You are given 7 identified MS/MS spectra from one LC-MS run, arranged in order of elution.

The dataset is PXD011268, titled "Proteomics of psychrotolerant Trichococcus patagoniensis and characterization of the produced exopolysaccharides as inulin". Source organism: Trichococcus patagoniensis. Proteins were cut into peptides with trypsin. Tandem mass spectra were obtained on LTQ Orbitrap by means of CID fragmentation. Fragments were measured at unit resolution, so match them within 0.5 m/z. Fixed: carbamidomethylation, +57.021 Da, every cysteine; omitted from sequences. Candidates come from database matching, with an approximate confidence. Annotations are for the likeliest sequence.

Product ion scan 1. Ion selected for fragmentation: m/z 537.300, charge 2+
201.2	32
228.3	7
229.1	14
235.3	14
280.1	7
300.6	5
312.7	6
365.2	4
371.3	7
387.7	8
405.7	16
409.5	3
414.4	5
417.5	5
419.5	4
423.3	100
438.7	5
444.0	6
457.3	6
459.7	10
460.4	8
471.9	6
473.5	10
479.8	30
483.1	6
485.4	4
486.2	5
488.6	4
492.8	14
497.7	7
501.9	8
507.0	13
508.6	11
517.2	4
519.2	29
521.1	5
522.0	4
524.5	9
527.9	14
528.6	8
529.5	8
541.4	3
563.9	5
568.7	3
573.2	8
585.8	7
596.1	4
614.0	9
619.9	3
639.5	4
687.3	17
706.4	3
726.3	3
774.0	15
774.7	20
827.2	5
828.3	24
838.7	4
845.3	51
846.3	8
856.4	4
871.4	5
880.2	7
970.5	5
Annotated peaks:
mz,ion
423.3,y_8++
845.3,y_8
201.2,a_2
479.8,y_9++
828.3,y_8-NH3 or a_8
687.3,y_6
229.1,b_2
614.0,b_6
846.3,y_8 isotope
573.2,y_5
483.1,b_5-H2O
856.4,b_8
ID: DIASNIKNAK
Reliability: 99%
Other possibilities: none in contention
Modifications: none
Molecular formula: C45H80N14O16
Explained intensity: 44%
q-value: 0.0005

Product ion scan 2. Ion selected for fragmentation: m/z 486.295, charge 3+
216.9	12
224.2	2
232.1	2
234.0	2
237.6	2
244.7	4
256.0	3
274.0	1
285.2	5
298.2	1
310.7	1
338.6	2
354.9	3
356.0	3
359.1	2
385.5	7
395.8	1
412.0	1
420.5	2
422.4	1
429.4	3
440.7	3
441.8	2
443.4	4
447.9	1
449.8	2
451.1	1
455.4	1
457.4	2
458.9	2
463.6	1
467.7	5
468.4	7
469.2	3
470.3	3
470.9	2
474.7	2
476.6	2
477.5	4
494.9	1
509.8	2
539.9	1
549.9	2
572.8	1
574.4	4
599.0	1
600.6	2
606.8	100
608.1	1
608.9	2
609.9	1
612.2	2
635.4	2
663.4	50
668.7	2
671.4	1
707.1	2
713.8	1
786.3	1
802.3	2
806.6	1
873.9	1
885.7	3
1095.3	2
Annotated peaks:
mz,ion
606.8,y_11++
663.4,y_12++
216.9,a_2
574.4,y_5
443.4,y_8++
885.7,y_8
470.9,b_9++
549.9,y_10++
ID: MINNVVLVGRLTK
Reliability: 90%
Other possibilities: MINNVVLVGRITK [5%]
The sequence fits with Ile and with Leu.
Modifications: none
Molecular formula: C64H117N19O17S
Explained intensity: 59%
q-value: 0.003

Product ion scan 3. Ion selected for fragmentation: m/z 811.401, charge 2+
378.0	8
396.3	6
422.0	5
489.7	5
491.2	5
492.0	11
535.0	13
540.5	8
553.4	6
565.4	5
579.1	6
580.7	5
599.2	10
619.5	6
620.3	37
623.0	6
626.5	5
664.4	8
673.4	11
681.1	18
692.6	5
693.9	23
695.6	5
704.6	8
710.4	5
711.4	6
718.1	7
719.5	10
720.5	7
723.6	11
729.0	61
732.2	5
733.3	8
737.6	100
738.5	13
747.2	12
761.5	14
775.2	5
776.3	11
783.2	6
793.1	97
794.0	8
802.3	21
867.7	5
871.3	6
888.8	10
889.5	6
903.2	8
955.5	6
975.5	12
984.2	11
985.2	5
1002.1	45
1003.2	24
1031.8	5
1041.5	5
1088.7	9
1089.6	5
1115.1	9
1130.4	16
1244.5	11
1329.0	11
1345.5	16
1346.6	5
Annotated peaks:
mz,ion
737.6,b_13++
729.0,b_13-H2O++
1002.1,b_9
620.3,y_5
1003.2,b_9 isotope
802.3,p-H2O++
1345.5,b_12
1130.4,b_10
975.5,y_8
492.0,y_4
1244.5,b_11
776.3,b_7
673.4,b_12++
378.0,y_3
733.3,y_6
871.3,b_8-H2O
889.5,b_8
732.2,y_12++
1346.6,b_12 isotope
ID: SAEM[Oxidation]VIELLKNTEE
Reliability: 99%
Other possibilities: none in contention
Modifications: oxidation on M4
Molecular formula: C68H116N16O27S
Explained intensity: 48%
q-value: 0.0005

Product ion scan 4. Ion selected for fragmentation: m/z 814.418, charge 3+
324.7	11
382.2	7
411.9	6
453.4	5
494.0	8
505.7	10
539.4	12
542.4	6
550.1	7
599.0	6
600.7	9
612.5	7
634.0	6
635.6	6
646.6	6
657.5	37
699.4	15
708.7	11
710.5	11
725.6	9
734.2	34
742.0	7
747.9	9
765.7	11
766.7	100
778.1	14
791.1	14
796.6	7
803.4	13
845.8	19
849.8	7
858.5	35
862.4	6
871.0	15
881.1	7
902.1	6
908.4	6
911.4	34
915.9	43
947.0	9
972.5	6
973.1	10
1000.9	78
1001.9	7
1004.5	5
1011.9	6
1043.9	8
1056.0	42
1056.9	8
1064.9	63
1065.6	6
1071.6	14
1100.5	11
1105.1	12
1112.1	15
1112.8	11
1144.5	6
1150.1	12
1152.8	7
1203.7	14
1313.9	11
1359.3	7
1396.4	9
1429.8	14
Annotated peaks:
mz,ion
1000.9,y_20++
1064.9,y_21++
915.9,y_18++
1056.0,b_22++
858.5,y_17++
734.2,y_22+++
791.1,y_24+++
1429.8,b_15
1150.1,y_23++
539.4,y_5
1112.8,b_23++
1100.5,y_22++
710.5,y_21+++
708.7,y_14++
765.7,y_15++
725.6,y_7
742.0,b_16-H2O++
635.6,y_13++
972.5,y_19++
ID: AAVAQGLDADIFAVSASEADAHLAK
Reliability: 99%
Other possibilities: none in contention
Modifications: none
Molecular formula: C106H169N29O37
Explained intensity: 44%
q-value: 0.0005

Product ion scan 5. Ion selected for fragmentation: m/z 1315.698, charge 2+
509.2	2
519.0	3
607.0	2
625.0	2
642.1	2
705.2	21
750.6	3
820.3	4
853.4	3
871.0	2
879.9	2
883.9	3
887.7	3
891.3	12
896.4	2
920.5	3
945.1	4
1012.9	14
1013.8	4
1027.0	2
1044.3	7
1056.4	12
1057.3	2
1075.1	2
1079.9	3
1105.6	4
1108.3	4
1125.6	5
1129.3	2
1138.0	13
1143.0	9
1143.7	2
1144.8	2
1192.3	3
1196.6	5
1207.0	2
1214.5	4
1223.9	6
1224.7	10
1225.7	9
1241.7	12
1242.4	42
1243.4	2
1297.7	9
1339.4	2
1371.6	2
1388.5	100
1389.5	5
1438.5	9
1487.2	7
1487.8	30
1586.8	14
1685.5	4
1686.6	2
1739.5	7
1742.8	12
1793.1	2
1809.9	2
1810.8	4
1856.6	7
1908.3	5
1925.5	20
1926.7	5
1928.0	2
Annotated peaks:
mz,ion
1388.5,y_13
1242.4,b_12
1487.8,y_14
705.2,y_6
1012.9,y_20++
1586.8,y_15
1138.0,y_22++
1056.4,y_21++
1742.8,y_17
891.3,y_8
1224.7,b_12-H2O
1225.7,b_12-H2O isotope
1438.5,b_14
1044.3,b_10
1389.5,y_13 isotope
1810.8,b_18
1214.5,a_12
1685.5,y_16
820.3,y_7
1105.6,y_10
1192.3,y_11
519.0,b_4
1928.0,y_19
871.0,b_8-NH3
509.2,y_4
1243.4,b_12 isotope
1686.6,y_16 isotope
ID: EILYSPANGVVVPVSDVADPVFSQK
Reliability: 99%
Other possibilities: none in contention
Modifications: none
Molecular formula: C120H188N28O38
Explained intensity: 69%
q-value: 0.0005

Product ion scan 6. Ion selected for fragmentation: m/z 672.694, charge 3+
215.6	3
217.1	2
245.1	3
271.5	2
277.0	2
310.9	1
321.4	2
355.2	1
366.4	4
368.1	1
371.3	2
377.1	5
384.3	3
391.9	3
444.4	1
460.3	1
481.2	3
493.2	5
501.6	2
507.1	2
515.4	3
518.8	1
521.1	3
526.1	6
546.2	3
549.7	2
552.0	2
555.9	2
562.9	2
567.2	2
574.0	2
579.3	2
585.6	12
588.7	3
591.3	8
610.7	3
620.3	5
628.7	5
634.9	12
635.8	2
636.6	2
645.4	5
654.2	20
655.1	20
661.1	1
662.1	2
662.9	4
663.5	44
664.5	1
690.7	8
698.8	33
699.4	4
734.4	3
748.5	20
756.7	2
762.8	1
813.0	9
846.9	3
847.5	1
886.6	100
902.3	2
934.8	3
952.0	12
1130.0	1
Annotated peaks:
mz,ion
886.6,y_16++
663.5,y_12++
698.8,y_13++
748.5,y_14++ or b_7
585.6,y_10++
952.0,y_17++
634.9,y_11++
813.0,y_15++
591.3,y_16+++
690.7,y_13-NH3++
620.3,b_5
245.1,b_2
521.1,b_4
ID: IMFEVAGVPEEVAREALR
Reliability: 90%
Other possibilities: none in contention
Modifications: none
Molecular formula: C89H146N24O27S
Explained intensity: 62%
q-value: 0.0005

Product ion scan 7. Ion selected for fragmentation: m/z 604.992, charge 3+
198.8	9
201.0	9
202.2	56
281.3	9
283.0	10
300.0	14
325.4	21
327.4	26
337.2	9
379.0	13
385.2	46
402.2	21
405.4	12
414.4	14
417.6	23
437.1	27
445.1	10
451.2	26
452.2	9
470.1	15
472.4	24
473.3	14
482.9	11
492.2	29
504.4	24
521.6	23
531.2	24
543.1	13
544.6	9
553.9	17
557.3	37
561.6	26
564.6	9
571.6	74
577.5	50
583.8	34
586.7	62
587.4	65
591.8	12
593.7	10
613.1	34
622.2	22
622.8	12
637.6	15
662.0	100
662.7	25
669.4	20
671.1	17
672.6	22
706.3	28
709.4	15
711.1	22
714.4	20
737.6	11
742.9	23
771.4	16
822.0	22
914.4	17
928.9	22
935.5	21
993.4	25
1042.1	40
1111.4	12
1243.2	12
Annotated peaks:
mz,ion
571.6,b_9++ or y_5
385.2,y_3
613.1,b_10-H2O++
472.4,y_4
672.6,y_6
622.2,b_10++
771.4,y_7 or b_13++
414.4,y_11+++
283.0,a_2
564.6,y_10++
ID: M[Oxidation]YDFLDKLVTVSLPR
Reliability: 90%
Other possibilities: none in contention
Modifications: oxidation on M1
Molecular formula: C83H133N19O24S
Explained intensity: 18%
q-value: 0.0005